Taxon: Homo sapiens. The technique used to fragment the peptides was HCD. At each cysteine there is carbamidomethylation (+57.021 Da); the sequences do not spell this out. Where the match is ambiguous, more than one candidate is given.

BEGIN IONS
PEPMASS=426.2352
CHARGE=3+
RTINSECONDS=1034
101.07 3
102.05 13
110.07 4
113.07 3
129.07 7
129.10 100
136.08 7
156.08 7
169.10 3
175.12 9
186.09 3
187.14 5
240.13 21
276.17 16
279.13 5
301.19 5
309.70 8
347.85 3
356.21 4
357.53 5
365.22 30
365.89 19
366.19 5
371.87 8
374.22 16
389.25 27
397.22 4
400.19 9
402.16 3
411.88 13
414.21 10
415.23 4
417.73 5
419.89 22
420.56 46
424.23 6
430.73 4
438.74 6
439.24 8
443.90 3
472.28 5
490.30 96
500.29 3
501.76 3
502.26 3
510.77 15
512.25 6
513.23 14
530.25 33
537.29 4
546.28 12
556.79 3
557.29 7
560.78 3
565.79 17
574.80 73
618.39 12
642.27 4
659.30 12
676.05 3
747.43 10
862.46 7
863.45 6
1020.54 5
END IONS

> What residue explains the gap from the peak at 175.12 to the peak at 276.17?
Between the peaks lies a gap of 101.05, matching threonine (T), for which the residue mass is 101.05.

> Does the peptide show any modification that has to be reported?
The answer is no.

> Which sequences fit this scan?
* KGAGTDEKTLTR (90%)

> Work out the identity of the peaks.
y_4 = 490.30, y_11^2 = 574.80, precursor-17^3 = 420.56, b_6 = 530.25, y_6-18^2 = 365.22, y_3 = 389.25, b_3-17 = 240.13, y_11-18^2 = 565.79, y_6^2 = 374.22, y_2 = 276.17, y_9^2 = 510.77, b_6-17 = 513.23, E immonium = 102.05, b_7 = 659.30, y_10^2 = 546.28, y_5 = 618.39, y_6 = 747.43, y_1 = 175.12, y_5^2 = 309.70, y_7 = 862.46, int GA = 129.07, b_6-18 = 512.25, y_5-17^2 = 301.19, y_4-18 = 472.28, b_5-18 = 397.22, b_5 = 415.23, b_7-17 = 642.27, y_10-18^2 = 537.29, b_2-17 = 169.10, y_9-17^2 = 502.26, int GAG = 186.09, int GA-28 = 101.07, y_9-18^2 = 501.76

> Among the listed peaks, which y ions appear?
y1, y2, y3, y4, y5, y6, y7, y9, y10 and y11.

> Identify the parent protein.
Annexin A6 (ANXA6, P08133), residues 613 to 624.